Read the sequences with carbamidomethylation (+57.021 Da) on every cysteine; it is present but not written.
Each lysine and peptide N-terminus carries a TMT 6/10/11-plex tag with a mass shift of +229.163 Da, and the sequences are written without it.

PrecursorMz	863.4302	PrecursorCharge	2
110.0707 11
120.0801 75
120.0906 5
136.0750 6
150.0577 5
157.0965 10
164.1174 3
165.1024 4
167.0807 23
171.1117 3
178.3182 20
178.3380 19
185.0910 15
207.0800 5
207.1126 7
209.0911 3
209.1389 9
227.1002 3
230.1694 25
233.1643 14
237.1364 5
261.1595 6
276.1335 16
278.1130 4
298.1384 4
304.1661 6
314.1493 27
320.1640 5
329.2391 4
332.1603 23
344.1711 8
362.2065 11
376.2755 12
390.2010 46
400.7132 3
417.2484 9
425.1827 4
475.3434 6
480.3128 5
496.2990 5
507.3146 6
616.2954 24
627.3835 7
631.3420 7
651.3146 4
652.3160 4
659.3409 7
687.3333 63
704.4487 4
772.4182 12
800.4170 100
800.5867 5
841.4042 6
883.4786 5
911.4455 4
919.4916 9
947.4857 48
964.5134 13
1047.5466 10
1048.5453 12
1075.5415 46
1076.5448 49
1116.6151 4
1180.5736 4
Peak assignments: {"immonium F": 120.0801, "y1": 150.0577, "internal-PS-CO": 157.0965, "internal-PS-H2O": 167.0807, "internal-LG": 171.1117, "internal-PS": 185.0910, "y2": 207.0800, "whole tag": 230.1694, "internal-LF-CO": 233.1643, "internal-LF": 261.1595, "internal-FQ": 276.1335, "internal-PEA": 298.1384, "internal-PSF-H2O": 314.1493, "y3": 320.1640, "internal-PSF": 332.1603, "a1": 362.2065, "b1": 390.2010, "b3": 616.2954, "y6": 651.3146, "a4": 659.3409, "b4": 687.3333, "a5": 772.4182, "b5": 800.4170, "a6": 919.4916, "b6": 947.4857, "a7": 1047.5466, "a7+i": 1048.5453, "b7": 1075.5415, "b7+i": 1076.5448}
First choice: CPEALFQPSFLGM - 99%
Modified residues: only the fixed ones
Precursor error: -0.6 ppm
Intensity explained: 75%
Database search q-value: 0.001
Observed mass: 1724.846 Da

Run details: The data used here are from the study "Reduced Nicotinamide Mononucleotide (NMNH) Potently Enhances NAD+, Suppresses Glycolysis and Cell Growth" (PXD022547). Source organism: Homo sapiens. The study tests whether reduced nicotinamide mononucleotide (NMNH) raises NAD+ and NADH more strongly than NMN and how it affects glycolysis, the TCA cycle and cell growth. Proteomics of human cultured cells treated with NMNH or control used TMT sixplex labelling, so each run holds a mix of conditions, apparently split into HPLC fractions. Sample conditions: material: cultured cells. Digestion enzyme: trypsin. Run on Orbitrap Fusion Lumos, fragmented with HCD.